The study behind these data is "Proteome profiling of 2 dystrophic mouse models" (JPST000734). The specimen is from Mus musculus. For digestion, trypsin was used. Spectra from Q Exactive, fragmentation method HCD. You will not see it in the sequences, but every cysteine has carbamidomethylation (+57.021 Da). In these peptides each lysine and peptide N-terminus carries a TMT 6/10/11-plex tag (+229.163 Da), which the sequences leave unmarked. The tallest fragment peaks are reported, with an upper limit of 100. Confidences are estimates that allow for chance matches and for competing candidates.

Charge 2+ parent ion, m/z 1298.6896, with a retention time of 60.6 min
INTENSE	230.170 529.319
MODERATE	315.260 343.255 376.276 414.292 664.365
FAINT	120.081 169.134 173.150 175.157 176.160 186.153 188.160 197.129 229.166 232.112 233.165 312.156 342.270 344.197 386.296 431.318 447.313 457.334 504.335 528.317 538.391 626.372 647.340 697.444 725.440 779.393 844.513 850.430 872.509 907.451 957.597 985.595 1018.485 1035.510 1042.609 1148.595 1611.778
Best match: LADPVFIGFCVLQGADCGAK
Estimated confidence: 99%
Monoisotopic mass: 2595.3595 Da
Mass error: +2.0 ppm
Intensity explained: 92%
Cleavages seen: 17 of 19
Residues the ladder does not order: F9-V11
Fragment ions:
120.081	imm. F
169.134	int PV-CO
197.129	int PV
230.170	whole tag
312.156	int DPV
315.260	a_1
343.255	b_1
344.197	int PVF
376.276	y_1
386.296	a_2
414.292	b_2
447.313	y_2
504.335	y_3
529.319	b_3
626.372	b_4
647.340	y_4-NH3
664.365	y_4
697.444	a_5
725.440	b_5
779.393	y_5
844.513	a_6
850.430	y_6
872.509	b_6
907.451	y_7
957.597	a_7
985.595	b_7
1018.485	y_8-NH3
1035.510	y_8
1042.609	b_8
1148.595	y_9
1611.778	y_13